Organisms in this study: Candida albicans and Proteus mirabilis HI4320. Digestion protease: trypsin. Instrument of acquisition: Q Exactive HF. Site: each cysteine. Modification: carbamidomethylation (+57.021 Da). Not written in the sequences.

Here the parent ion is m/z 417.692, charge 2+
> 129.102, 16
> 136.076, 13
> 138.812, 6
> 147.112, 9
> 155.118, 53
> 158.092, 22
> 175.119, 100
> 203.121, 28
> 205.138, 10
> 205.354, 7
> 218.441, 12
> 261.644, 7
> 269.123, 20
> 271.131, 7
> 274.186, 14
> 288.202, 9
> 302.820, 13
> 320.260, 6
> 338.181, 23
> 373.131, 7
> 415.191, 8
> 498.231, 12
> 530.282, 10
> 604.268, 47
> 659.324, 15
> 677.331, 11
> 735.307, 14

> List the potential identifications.
1. VMAENDR (confidence 90%)

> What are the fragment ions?
175.12 [y(1)] | 604.27 [y(5)] | 735.31 [y(6)] | 158.09 [y(1)-NH3] | 203.12 [a(2)]

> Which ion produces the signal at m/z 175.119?
The ion observed at m/z 175.119 is y(1). It represents the last residue (R), charge 1+.

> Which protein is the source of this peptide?
ATP synthase subunit delta (atpH, B4F0E4, Proteus mirabilis), residues 79 to 85.

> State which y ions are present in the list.
y1, y5 and y6.